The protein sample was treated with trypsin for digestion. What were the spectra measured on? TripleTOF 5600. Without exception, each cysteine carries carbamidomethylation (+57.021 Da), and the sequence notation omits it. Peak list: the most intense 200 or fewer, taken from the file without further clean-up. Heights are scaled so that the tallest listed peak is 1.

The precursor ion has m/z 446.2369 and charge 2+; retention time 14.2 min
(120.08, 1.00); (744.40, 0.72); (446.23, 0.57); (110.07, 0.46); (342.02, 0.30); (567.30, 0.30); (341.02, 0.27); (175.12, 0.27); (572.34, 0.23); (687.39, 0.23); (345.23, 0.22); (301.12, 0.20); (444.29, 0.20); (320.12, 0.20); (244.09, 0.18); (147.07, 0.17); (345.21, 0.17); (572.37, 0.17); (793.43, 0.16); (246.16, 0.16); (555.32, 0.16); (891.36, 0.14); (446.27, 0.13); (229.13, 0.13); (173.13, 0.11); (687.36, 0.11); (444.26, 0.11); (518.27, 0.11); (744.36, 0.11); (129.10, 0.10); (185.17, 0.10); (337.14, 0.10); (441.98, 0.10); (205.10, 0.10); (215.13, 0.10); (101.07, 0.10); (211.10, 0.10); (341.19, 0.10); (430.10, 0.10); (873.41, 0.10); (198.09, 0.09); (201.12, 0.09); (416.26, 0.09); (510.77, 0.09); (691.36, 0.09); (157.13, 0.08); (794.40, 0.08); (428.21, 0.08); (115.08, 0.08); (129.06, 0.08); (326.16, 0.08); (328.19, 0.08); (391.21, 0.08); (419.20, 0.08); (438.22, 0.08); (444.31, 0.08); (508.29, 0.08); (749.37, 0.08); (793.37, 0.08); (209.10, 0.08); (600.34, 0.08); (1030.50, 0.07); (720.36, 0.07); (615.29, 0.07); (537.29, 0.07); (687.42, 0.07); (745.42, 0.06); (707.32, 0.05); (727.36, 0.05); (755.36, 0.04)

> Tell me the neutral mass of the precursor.
M = (m/z − 1.00728) × 2 = 890.459 Da.

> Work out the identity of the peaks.
immonium Q 101.07, immonium F 120.08, y1 175.12, b2 205.10, y2-NH3 229.13, y2 246.16, int GDQ 301.12, b3 320.12, y3-NH3 328.19, y3 345.23, y4 444.29, y5-NH3 555.32, y6 687.39, y7-NH3 727.36, y7 744.40

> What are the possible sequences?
{"FGDQVVAR": "near certain"}